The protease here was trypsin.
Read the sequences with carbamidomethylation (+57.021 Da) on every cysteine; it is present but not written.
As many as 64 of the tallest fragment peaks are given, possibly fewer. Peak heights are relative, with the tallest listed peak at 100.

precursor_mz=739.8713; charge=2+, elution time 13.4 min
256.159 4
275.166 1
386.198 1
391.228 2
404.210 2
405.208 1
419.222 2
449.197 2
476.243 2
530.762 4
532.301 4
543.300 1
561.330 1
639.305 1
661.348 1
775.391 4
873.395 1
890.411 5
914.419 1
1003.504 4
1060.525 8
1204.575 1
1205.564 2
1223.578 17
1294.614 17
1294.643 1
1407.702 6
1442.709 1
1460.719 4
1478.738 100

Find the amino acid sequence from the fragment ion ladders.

The precursor is at m/z 739.8713, its charge is 2+, and its neutral mass is 1477.728 Da.

y series from the C-terminal end, starting value H2O + H+ (19.018):
y2 275.166: +256.148 = a gap (could be K + Q, in either order)
y3 404.210: +129.044 = E
y4 532.301: +128.091 = K
y5 661.348: +129.047 = E
y6 775.391: +114.043 = N
y7 890.411: +115.020 = D
y8 1003.504: +113.093 = L/I
y9 1060.525: +57.021 = G
y10 1223.578: +163.053 = Y
y11 1294.614: +71.036 = A
y12 1407.702: +113.088 = L/I
Gap between the last y ion and the whole peptide (MH+): 71.03 = A

The b series is read from the N-terminus and starts from a proton (1.007):
b? 256.159: +255.152 = a gap (could be R + V, in either order)
b? 419.222: +163.063 = Y
b? 476.243: +57.021 = G
b? 1204.575: +728.332 = a stretch that the mass alone does not identify
From the last b ion up to MH+ less water: 256.15 = a gap (could be K + Q, in either order)

These singly charged ions give only part of the sequence: ALAYGLDNEKE[256.148 Da]. L stands for leucine or isoleucine, which have the same mass.

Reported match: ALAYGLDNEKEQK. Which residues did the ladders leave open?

256.148 Da is QK, whose residues add up to 256.154.
The whole peptide comes to 1477.741 Da, against 1477.728 measured.

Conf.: 0.99
Fragment annotation:
256.159,b3
275.166,y2
386.198,y3-H2O
391.228,a4
404.210,y3
405.208,internal LAYG
419.222,b4
449.197,internal YGLD
476.243,b5
530.762,y9^2+
532.301,y4
639.305,y11-NH3^2+
661.348,y5
775.391,y6
873.395,y7-NH3
890.411,y7
1003.504,y8
1060.525,y9
1204.575,b11
1205.564,y10-H2O
1223.578,y10
1294.614,y11
1407.702,y12
1478.738,prec